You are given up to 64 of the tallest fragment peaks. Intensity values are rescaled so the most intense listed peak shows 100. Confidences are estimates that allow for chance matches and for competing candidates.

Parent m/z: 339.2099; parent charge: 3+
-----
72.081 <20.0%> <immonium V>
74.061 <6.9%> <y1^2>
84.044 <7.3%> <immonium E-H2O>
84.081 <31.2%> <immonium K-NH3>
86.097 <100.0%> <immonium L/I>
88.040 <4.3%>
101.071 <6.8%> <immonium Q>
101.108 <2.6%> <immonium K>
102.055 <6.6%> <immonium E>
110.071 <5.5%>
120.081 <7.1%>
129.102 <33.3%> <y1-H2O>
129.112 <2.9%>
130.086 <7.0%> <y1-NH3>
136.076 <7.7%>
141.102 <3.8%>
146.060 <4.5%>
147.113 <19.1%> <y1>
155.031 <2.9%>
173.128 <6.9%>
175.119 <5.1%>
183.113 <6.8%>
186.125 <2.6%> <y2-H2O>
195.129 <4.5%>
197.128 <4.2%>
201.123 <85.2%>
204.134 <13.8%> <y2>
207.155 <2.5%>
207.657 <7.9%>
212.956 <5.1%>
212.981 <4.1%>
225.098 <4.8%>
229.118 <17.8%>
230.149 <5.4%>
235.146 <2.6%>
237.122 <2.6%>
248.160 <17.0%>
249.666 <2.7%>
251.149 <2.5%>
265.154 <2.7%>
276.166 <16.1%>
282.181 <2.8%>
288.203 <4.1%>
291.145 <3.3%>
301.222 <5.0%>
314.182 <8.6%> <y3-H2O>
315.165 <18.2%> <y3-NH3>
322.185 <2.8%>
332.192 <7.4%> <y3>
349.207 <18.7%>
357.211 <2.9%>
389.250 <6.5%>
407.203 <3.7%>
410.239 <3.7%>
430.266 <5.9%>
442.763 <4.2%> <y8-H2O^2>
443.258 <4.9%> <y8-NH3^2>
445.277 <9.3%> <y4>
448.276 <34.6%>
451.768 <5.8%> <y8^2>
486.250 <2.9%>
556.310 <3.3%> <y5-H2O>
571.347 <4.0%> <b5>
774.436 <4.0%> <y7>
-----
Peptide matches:
1) IKTVELQGK (0.99)
Molecular formula: C45H82N12O14
Calculated mass: 1014.6073 Da
Matched intensity: 49%
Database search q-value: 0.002
Protein match: small monomeric GTPase (RAB10, A6QLS9)
Observed mass: 1014.608 Da
Residues the ladder does not order: T3-E5

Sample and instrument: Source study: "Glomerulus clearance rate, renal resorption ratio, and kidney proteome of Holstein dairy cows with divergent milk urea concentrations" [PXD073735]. The origin of the sample is Bos taurus. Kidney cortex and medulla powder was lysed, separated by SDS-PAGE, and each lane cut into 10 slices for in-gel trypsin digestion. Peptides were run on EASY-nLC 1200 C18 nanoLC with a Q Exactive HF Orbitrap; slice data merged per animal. The sample: strain: German Holstein; material: kidney cortex and medulla; medium: total mixed ration, 15% crude protein. The digesting enzyme was trypsin. Mass spectrometer used: Q Exactive HF.